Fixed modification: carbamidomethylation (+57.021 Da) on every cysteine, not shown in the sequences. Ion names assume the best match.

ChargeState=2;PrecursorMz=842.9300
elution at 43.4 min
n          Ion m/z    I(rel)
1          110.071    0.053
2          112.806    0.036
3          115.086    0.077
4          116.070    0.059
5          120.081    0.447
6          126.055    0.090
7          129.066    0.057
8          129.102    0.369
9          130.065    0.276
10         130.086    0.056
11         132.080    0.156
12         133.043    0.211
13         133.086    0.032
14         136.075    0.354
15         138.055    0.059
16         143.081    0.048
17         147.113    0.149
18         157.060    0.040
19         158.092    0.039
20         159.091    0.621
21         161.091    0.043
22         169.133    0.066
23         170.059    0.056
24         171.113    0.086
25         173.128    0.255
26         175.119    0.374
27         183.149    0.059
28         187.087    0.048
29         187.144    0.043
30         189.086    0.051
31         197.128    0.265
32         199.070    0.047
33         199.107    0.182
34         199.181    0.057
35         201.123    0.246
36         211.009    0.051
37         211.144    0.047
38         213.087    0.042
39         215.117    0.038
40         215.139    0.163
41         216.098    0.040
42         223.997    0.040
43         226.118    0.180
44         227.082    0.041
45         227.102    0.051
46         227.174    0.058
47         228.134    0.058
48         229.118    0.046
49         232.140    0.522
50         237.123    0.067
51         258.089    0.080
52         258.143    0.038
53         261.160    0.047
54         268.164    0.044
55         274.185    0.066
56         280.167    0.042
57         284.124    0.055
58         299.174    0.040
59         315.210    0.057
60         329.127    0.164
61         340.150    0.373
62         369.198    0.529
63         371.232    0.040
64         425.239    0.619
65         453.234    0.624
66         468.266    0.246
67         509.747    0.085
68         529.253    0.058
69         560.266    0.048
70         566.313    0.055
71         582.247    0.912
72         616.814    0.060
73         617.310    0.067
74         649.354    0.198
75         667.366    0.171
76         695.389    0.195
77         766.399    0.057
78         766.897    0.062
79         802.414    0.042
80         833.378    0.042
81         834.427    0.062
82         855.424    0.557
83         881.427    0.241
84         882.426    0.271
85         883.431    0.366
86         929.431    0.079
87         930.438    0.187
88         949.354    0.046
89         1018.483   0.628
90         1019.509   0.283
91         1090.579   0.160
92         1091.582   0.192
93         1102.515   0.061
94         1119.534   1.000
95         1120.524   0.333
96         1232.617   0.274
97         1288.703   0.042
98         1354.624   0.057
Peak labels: 110.07 is imm H, 133.04 is imm C(cam), 136.08 is imm Y, 158.09 is y(1)-NH3+, 175.12 is y(1)+, 187.14 is LT-CO internal, 197.13 is a(2)+, 199.18 is LL-CO internal, 201.12 is ID-CO internal, 215.14 is LT internal, 227.17 is LL internal, 228.13 is NL internal, 229.12 is ID internal, 232.14 is y(2)+, 340.15 is b(3)+, 369.20 is y(3)+, 425.24 is a(4)+, 453.23 is b(4)+, 468.27 is y(4)+, 509.75 is y(8)++, 560.27 is y(9)++, 566.31 is b(5)+, 616.81 is y(10)++, 617.31 is y(10)++ M+1, 649.35 is b(6)-H2O+, 667.37 is b(6)+, 695.39 is y(6)+, 855.42 is y(7)+, 1018.48 is y(8)+, 1102.52 is y(9)-NH3+, 1119.53 is y(9)+, 1232.62 is y(10)+
Best match: [Gln->pyro-Glu]-QIDLLTYCNLVHGR
Match probability: 99%
Mods: cyclisation to pyroglutamate on the N-terminus
Calculated monoisotopic mass: 1683.8403 Da
Mass error: +3.1 ppm
Bond coverage: 10 of 13
Neutral mass: 1683.845 Da
Residues the ladder does not order: Q1-D3, N9-L10

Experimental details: The specimen is from Homo sapiens. Recorded for this sample: material: urine; clinical group: healthy; extract: protein fraction (ultrafiltration retentate, digested); fraction: fraction 3-5; method: LC-MS/MS, Q Exactive. How were the ions fragmented? By HCD.